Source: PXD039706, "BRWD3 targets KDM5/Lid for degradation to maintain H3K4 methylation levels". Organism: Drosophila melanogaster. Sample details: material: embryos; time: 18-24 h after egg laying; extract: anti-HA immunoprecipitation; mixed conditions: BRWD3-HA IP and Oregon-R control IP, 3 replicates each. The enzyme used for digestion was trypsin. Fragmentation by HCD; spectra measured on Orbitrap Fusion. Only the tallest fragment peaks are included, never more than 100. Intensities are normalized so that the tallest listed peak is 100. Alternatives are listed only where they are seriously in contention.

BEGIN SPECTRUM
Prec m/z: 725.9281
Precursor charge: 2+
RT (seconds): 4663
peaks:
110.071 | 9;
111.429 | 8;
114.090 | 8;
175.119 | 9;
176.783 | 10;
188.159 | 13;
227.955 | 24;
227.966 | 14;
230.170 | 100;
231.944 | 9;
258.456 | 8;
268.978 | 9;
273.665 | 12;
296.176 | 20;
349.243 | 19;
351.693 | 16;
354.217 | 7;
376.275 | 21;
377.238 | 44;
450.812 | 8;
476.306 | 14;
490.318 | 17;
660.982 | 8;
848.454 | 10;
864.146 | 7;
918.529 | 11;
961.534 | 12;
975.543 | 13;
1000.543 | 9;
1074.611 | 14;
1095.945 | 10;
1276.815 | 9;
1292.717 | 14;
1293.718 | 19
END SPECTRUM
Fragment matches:
y(1) +K(tmt): 376.28
y(2) +N: 490.32
y(5) +WEL: 918.53
y(6) +G: 975.54
y(7) +V: 1074.61
b(1) +(tmt)-F: 377.24
b(2) +V: 476.31
b(5) +GWE: 848.45
b(6) +L: 961.53
a(1): 349.24
whole tag: 230.17
Proposed peptide: (tmt)-FVGWELNK(tmt)
Confidence in the match: 99%
Lower-ranked matches: none
Chemical formula: C64[13C]8H109N13[15N]2O16; Theoretical neutral mass: 1449.8386 Da; Share of listed intensity explained: 51%; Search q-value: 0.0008; Protein match: Ubiquitin-like modifier-activating enzyme ATG7 (Atg7, Q7JY94); Precursor neutral mass: 1449.842 Da; Stretches of unproven order: W4-E5